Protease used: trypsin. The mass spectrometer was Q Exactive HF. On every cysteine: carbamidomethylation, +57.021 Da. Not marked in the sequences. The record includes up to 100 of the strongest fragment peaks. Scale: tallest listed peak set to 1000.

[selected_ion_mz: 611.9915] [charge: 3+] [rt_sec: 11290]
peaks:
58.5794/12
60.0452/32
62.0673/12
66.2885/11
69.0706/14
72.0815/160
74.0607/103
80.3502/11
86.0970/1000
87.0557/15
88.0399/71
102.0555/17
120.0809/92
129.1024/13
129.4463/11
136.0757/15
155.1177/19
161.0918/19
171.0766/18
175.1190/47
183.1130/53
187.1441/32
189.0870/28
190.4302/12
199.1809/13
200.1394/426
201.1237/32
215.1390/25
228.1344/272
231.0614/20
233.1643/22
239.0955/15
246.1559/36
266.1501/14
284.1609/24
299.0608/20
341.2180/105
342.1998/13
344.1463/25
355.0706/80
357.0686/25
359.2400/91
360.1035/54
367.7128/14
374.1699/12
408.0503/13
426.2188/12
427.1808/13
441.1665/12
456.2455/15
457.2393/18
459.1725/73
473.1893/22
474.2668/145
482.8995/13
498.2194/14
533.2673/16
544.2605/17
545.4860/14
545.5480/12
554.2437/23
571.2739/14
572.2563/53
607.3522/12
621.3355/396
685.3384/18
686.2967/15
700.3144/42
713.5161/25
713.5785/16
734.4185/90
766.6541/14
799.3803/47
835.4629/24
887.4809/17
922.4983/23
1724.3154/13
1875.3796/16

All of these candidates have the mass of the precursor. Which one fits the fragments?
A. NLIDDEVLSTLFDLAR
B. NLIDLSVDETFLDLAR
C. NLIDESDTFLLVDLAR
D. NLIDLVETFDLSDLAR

A, that is, NLIDDEVLSTLFDLAR.

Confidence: 99%
Ion assignments: {"175.1190": "y1", "246.1559": "y2", "359.2400": "y3", "474.2668": "y4", "621.3355": "y5", "734.4185": "y6", "367.7128": "y6^2+", "835.4629": "y7", "922.4983": "y8", "228.1344": "b2", "341.2180": "b3", "456.2455": "b4", "571.2739": "b5", "700.3144": "b6", "799.3803": "b7", "457.2393": "y4-NH3", "554.2437": "b5-NH3", "87.0557": "a1", "200.1394": "a2", "161.0918": "int(ST-CO)", "171.0766": "int(ST-H2O)", "183.1130": "int(LS-H2O)", "187.1441": "int(TL-CO)", "189.0870": "int(ST)", "201.1237": "int(LS)", "215.1390": "int(TL)", "231.0614": "int(DD)", "342.1998": "int(LID)", "344.1463": "int(IDD)", "360.1035": "int(DDE)", "459.1725": "int(DDEV)", "473.1893": "int(IDDE)", "60.0452": "S immonium", "72.0815": "V immonium", "74.0607": "T immonium", "86.0970": "L/I immonium", "88.0399": "D immonium", "102.0555": "E immonium", "120.0809": "F immonium"}